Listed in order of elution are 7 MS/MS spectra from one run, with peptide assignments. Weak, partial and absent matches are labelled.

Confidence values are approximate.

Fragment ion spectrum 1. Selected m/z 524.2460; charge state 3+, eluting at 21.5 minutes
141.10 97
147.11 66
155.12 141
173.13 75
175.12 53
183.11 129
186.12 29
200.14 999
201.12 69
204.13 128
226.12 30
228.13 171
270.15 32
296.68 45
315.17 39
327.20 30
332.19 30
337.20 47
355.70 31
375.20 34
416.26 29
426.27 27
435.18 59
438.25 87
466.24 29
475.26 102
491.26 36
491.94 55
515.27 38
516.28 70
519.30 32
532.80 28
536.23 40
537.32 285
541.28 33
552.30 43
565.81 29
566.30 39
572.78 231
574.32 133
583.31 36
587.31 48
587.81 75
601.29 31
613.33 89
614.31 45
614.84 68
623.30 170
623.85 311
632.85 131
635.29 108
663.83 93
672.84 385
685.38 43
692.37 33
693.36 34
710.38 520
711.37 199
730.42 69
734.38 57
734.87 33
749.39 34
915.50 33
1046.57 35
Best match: IY[Phospho]SSDTIKSYQGK with an M+1 precursor (prob. 0.30); or IYS[Phospho]SDTIKSYQGK with an M+1 precursor (prob. 0.15); or IYSS[Phospho]DTIKSYQGK with an M+1 precursor (prob. 0.10); or none of these (prob. 0.45)
The fragments leave the site open.
Measured neutral mass: 1569.716 Da (M+1 peak)
Assignments (top candidate): 147.11 [y1], 186.12 [y2-H2O], 204.13 [y2], 315.17 [y3-NH3], 332.19 [y3], 355.70 [y6++], 491.26 [prec-H3PO4+++], 692.37 [y6-H2O], 693.36 [y6-NH3], 710.38 [y6]

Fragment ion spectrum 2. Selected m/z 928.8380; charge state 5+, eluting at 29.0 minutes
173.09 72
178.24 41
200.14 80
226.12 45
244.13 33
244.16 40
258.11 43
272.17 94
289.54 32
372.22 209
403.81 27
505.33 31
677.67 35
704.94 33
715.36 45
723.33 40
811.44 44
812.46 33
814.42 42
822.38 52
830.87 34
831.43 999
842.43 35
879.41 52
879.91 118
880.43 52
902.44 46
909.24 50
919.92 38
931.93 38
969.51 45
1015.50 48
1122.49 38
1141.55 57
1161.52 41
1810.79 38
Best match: ILEMDIELTTNC[Carbamidomethyl]FYDSLKIY[Phospho]DGFDIHSRLIGTYC[Carbamidomethyl]GTQR with an M+2 precursor (prob. 0.20); or ILEMDIELTTNC[Carbamidomethyl]FY[Phospho]DSLKIYDGFDIHSRLIGTYC[Carbamidomethyl]GTQR with an M+2 precursor (prob. 0.15); or ILEMDIELTTNC[Carbamidomethyl]FYDS[Phospho]LKIYDGFDIHSRLIGTYC[Carbamidomethyl]GTQR with an M+2 precursor (prob. 0.10); or ILEMDIELT[Phospho]TNC[Carbamidomethyl]FYDSLKIYDGFDIHSRLIGTYC[Carbamidomethyl]GTQR with an M+2 precursor (prob. 0.05); or none of these (prob. 0.50)
The fragments leave the site open.
Measured neutral mass: 4639.154 Da (M+2 peak)
Assignments (top candidate): 715.36 [b6], 831.43 [y14++], 880.43 [y15-NH3++], 1122.49 [y27+++], 1141.55 [b19-H2O++], 1161.52 [y19-NH3++]

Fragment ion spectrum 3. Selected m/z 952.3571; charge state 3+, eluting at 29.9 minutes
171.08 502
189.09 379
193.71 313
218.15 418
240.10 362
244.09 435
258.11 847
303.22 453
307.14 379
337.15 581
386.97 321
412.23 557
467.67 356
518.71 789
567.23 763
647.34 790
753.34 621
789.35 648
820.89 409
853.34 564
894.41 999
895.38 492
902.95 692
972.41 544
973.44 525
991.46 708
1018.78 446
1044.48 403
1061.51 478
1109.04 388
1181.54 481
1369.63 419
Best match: STS[Phospho]APLT[Phospho]DS[Phospho]EKSDDHGSFPEDHAGK (prob. 0.20); or STS[Phospho]APLT[Phospho]DSEKS[Phospho]DDHGSFPEDHAGK (prob. 0.15); or STS[Phospho]APLTDS[Phospho]EKS[Phospho]DDHGSFPEDHAGK (prob. 0.15); or STSAPLT[Phospho]DS[Phospho]EKS[Phospho]DDHGSFPEDHAGK (prob. 0.10); or none of these (prob. 0.40)
The fragments leave the site open.
Measured neutral mass: 2854.049 Da
Assignments (top candidate): 171.08 [b2-H2O], 189.09 [b2], 258.11 [b3-H3PO4], 412.23 [y4], 753.34 [y7], 1044.48 [y10], 1181.54 [y11]

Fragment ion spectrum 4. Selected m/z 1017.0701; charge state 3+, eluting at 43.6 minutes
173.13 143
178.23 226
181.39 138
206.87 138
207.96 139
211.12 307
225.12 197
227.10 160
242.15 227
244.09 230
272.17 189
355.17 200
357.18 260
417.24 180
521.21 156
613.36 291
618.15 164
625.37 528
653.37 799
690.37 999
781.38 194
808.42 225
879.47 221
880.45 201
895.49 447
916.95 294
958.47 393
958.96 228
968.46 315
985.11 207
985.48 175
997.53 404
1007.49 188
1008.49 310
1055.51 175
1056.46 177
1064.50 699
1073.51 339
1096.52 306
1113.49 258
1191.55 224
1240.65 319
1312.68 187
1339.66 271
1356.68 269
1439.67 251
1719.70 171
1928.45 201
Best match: LQDSS[Phospho]DPDT[Phospho]GSEEEVSSRLS[Phospho]PPHSPR (prob. 0.20); or LQDS[Phospho]SDPDT[Phospho]GSEEEVSSRLS[Phospho]PPHSPR (prob. 0.20); or LQDS[Phospho]S[Phospho]DPDTGSEEEVSSRLS[Phospho]PPHSPR (prob. 0.10); or none of these (prob. 0.50)
The fragments leave the site open.
Measured neutral mass: 3048.188 Da
Assignments (top candidate): 225.12 [b2-NH3], 242.15 [b2], 272.17 [y2], 357.18 [b3], 690.37 [y6], 916.95 [y17-H3PO4++], 1056.46 [y18++], 1113.49 [y20-H3PO4++]

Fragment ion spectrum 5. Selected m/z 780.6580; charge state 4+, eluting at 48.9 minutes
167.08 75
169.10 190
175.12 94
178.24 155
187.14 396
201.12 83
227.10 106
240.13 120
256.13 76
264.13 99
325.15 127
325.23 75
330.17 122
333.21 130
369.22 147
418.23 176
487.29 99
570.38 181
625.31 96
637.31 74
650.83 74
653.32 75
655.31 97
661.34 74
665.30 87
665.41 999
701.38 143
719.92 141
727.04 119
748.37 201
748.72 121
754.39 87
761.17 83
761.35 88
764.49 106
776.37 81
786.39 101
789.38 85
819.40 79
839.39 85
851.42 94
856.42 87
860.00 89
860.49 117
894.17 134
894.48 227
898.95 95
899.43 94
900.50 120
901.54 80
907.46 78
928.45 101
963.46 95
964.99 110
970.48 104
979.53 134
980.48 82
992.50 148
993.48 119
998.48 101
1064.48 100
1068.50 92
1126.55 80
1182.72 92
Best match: PASSPPSQSAS[Phospho]PVKPPSPGTPALHVPAKPPR (prob. 0.50); or PASS[Phospho]PPSQSASPVKPPSPGTPALHVPAKPPR (prob. 0.20); or PASSPPSQSASPVKPPS[Phospho]PGTPALHVPAKPPR (prob. 0.05); or PASSPPSQSASPVKPPSPGT[Phospho]PALHVPAKPPR (prob. 0.05); or none of these (prob. 0.20)
The fragments leave the site open.
Measured neutral mass: 3118.603 Da
Assignments (top candidate): 169.10 [b2], 175.12 [y1], 256.13 [b3], 325.15 [b4-H2O], 325.23 [int PVK], 333.21 [y6++], 369.22 [y3], 665.41 [y6], 764.49 [y7], 789.38 [b16-H2O++], 839.39 [b9], 851.42 [b26+++], 860.00 [y17++], 901.54 [y8], 1182.72 [y11]

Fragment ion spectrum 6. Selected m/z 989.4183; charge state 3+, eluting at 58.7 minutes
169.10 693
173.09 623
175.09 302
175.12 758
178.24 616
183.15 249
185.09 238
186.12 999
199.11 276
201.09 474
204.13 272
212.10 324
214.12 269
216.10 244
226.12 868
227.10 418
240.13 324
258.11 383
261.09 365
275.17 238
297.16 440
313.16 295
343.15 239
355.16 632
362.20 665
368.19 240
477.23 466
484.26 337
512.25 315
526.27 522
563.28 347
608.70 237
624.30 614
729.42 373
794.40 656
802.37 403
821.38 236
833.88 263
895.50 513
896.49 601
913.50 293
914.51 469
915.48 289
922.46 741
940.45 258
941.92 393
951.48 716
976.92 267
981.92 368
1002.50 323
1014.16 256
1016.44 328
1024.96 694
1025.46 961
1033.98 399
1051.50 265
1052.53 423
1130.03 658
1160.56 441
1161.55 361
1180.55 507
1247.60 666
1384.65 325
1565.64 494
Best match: APQSGAPLPS[Phospho]S[Phospho]GNEQHSSASIFEHVDR with an M+1 precursor (prob. 0.45); or APQS[Phospho]GAPLPS[Phospho]SGN[Deamidated]EQHSSASIFEHVDR (prob. 0.40); or none of these (prob. 0.15)
Measured neutral mass: 2965.233 Da (M+1 peak)
Assignments (top candidate): 169.10 [b2], 175.12 [y1], 216.10 [int SGA], 226.12 [int GAP], 297.16 [b3], 477.23 [int SIFE], 512.25 [b6], 526.27 [y4], 624.30 [y11++], 802.37 [y6], 821.38 [y14++], 915.48 [y7], 976.92 [b20-H3PO4++], 981.92 [y17-NH3++], 1002.50 [y8], 1160.56 [y10], 1247.60 [y11], 1384.65 [y12]

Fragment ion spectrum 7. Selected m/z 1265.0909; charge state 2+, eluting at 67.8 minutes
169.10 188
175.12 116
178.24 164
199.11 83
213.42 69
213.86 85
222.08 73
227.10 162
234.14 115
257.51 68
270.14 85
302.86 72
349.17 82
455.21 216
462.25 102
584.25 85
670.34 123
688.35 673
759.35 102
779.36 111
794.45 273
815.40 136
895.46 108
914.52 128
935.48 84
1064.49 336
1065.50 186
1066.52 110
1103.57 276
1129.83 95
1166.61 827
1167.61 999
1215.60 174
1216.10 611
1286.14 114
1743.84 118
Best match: TPQPC[Carbamidomethyl]SRPAS[Phospho]PEPELLPELDSK with an M+1 precursor (prob. 0.65); or TPQPC[Carbamidomethyl]S[Phospho]RPASPEPELLPELDSK with an M+1 precursor (prob. 0.15); or T[Phospho]PQPC[Carbamidomethyl]SRPASPEPELLPELDSK with an M+1 precursor (prob. 0.10)
The fragments leave the site open.
Measured neutral mass: 2528.167 Da (M+1 peak)
Assignments (top candidate): 199.11 [b2], 234.14 [y2], 349.17 [y3], 455.21 [int PELD], 462.25 [y4], 584.25 [b5], 670.34 [y6-H2O], 688.35 [y6], 815.40 [b15-H3PO4++], 914.52 [y8], 1064.49 [b10-H3PO4], 1215.60 [prec-H3PO4++], 1216.10 [prec-H3PO4++ isotope]

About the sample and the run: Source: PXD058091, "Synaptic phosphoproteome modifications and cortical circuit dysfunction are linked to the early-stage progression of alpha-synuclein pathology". In terms of species, the sample is from Mus musculus. Mice were injected in the cortex or striatum with mouse alpha-synuclein preformed fibrils (PFFs) or monomeric alpha-synuclein as control to model early synucleinopathy. Phosphoproteomics of sensorimotor cortex homogenates 3 months post-injection compares PFF- versus monomer-injected animals for each injection site. Experimental condition: strain: C57; material: sensorimotor cortex homogenate; treatment: monomeric alpha-synuclein (control); time: 3 months post-injection; extract: phosphopeptide enrichment (PolyMAC). Proteolysis was carried out with trypsin. MS2 spectra: HCD, acquired on Orbitrap Fusion Lumos.